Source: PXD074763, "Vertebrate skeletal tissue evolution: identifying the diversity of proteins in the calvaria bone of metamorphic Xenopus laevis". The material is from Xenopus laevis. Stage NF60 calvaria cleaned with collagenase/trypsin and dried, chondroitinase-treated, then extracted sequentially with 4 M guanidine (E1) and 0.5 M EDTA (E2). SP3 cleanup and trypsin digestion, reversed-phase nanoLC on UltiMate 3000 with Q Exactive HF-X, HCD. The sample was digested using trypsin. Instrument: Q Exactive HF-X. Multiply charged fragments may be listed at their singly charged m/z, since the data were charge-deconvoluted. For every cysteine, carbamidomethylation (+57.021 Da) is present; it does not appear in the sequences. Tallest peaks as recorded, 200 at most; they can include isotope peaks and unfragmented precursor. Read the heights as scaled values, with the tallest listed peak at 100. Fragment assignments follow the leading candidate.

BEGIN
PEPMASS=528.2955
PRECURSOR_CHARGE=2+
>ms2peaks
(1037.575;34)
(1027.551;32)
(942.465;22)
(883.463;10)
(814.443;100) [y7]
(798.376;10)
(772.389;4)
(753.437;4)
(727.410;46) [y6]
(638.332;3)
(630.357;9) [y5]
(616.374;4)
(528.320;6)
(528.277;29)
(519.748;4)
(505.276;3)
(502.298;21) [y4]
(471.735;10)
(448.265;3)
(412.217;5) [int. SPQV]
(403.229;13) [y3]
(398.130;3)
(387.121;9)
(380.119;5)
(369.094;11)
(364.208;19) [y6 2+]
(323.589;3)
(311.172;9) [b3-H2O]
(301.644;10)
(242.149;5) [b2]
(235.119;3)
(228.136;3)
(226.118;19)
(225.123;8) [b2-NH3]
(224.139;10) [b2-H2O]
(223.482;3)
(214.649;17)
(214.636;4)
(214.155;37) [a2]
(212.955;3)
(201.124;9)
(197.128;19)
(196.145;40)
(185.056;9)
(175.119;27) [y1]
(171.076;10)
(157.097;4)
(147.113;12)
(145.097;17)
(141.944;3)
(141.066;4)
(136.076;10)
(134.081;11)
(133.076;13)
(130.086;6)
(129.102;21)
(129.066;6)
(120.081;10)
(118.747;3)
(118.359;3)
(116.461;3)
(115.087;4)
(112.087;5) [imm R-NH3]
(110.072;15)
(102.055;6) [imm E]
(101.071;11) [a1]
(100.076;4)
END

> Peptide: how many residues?
9 residues in total.

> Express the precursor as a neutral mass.
M = (m/z − 1.00728) × 2 = 1054.576 Da.

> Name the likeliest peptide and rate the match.
  QISPQVVER (confidence 99%)

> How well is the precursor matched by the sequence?
The m/z calculates to 528.2958, so the error is -0.6 ppm.

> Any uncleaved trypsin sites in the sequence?
None.

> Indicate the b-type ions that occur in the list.
b2.

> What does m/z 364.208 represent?
The peak at m/z 364.208 is assigned to y6 2+, which represents the last 6 residues (PQVVER), charge 2+.